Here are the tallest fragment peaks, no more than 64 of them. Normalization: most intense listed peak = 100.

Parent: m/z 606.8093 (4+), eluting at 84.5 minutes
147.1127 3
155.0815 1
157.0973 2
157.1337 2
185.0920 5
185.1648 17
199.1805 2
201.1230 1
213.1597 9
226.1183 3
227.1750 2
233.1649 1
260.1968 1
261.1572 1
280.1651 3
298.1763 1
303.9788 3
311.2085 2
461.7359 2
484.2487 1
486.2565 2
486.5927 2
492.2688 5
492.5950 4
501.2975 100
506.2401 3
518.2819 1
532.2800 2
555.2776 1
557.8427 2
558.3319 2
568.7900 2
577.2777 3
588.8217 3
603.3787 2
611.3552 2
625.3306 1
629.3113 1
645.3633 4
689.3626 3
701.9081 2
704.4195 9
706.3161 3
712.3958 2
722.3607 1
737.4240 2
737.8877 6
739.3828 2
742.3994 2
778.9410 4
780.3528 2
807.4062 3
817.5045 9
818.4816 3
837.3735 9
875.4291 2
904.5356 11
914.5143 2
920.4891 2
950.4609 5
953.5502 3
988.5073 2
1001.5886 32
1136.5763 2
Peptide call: AVEH[+57.0215]LDDLPGALSELSDLHAHK [0.25]; AVE[+57.0215]HLDDLPGALSELSDLHAHK [0.05]
The site of the modification is ambiguous.
Precursor neutral mass: 2423.208 Da
Fragment ions, taking the likeliest candidate:
- y1, 147.11
- y4, 492.27
- y10^2+, 568.79
- y11^2+, 625.33
- y13^2+, 689.36
- y14^2+, 737.89
- y7, 807.41
- b7, 837.37
- y8, 920.49
- b8, 950.46
- y10, 1136.58

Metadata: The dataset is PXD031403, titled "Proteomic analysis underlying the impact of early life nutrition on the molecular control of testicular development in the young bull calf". Organism: Bos taurus. Holstein bull calves were fed a high or moderate plane of nutrition for the first 12 weeks of life. Testes parenchyma proteomes were compared to see how early life nutrition affects testicular development. Enzyme: trypsin. These are HCD spectra acquired on Q Exactive.